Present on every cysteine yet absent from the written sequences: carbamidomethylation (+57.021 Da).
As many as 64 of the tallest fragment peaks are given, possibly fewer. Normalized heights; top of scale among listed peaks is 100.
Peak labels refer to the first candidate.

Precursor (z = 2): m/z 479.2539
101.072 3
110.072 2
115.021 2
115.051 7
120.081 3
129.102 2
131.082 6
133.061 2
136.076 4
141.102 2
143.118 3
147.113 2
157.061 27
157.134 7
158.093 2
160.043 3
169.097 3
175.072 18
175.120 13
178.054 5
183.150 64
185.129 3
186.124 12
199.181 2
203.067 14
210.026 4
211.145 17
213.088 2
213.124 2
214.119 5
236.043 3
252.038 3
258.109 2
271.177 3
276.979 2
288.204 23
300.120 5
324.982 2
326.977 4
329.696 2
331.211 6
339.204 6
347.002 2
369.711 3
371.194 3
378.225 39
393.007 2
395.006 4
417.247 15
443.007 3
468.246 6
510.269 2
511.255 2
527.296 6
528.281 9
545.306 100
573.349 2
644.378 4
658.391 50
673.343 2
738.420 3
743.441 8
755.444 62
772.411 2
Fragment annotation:
- Imm-Q, 101.072
- y1-NH3, 158.093
- a2, 175.072
- y1, 175.120
- PI-CO internal, 183.150
- b2, 203.067
- PI internal, 211.145
- DP internal, 213.088
- QE internal, 258.109
- y2-NH3, 271.177
- y2, 288.204
- b3, 300.120
- y5^2+, 329.696
- PIQ internal, 339.204
- y6-NH3^2+, 369.711
- IQE internal, 371.194
- y6^2+, 378.225
- y3, 417.247
- PIQE internal, 468.246
- y4-H2O, 527.296
- y4-NH3, 528.281
- y4, 545.306
- y5, 658.391
- y6-NH3, 738.420
- y6, 755.444
Shortlist:
1. SDPIQEIR - high
PTMs: none; Formula: C40H68N12O15; Calculated mass: 956.4927 Da; Intensity explained: 75%; Bond coverage: 6 of 7; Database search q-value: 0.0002; Protein's organism: Homo sapiens; Precursor neutral mass: 956.493 Da

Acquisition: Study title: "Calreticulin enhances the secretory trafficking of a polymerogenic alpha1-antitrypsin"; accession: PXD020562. Sample: Homo sapiens. Recorded for this sample: strain: Huh7.5; material: hepatoma cells; treatment: transfected with eYFP-ATZ; extract: GFP-Trap pull-down of eYFP-ATZ. For digestion, trypsin was used. Fragmentation method: HCD.